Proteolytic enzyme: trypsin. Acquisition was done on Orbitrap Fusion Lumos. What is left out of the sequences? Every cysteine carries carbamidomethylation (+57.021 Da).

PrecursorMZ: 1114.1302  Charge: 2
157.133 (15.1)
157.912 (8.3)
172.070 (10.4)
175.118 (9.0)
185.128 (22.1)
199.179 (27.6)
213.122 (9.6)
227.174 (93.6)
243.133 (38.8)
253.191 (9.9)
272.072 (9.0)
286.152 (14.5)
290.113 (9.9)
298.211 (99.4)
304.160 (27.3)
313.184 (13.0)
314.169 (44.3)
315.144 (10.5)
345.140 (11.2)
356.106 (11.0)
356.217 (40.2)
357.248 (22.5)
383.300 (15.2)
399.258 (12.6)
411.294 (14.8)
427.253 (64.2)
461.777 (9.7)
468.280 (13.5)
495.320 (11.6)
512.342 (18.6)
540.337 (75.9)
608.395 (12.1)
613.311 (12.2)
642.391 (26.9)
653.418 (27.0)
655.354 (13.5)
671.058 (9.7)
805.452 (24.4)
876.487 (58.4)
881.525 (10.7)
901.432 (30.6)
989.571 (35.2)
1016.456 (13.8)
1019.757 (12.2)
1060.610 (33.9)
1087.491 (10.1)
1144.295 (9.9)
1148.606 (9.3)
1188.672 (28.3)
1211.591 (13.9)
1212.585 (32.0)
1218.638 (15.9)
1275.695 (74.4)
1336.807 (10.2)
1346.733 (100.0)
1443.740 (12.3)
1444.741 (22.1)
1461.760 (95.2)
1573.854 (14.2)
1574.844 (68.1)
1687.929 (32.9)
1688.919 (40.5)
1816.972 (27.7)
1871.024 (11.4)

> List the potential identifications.
ILAIELLN[Deamidated]ASQAIAYREPLK
How sure: 99%

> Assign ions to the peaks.
157.133 [int. LA-CO], 185.128 [int. LA], 199.179 [a2], 227.174 [b2], 243.133 [int. IE], 298.211 [b3], 313.184 [int. QAI], 314.169 [int. AIE], 356.217 [int. IEL], 357.248 [y3], 383.300 [a4], 411.294 [b4], 427.253 [int. LAIE], 468.280 [y4-H2O], 512.342 [a5], 540.337 [b5], 642.391 [y5], 653.418 [b6], 805.452 [y6], 876.487 [y7], 881.525 [b8], 989.571 [y8], 1060.610 [y9], 1188.672 [y10], 1275.695 [y11], 1346.733 [y12], 1443.740 [y13-H2O], 1444.741 [y13-NH3], 1461.760 [y13], 1574.844 [y14], 1687.929 [y15], 1688.919 [y15 M+1], 1816.972 [y16], 1871.024 [b17]

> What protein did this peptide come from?
Histidine ammonia-lyase (Fjoh_2576, A5FGR0), residues 455 to 474.

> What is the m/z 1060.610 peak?
The signal at m/z 1060.610 is annotated y9: the last 9 residues (AIAYREPLK), charge 1+.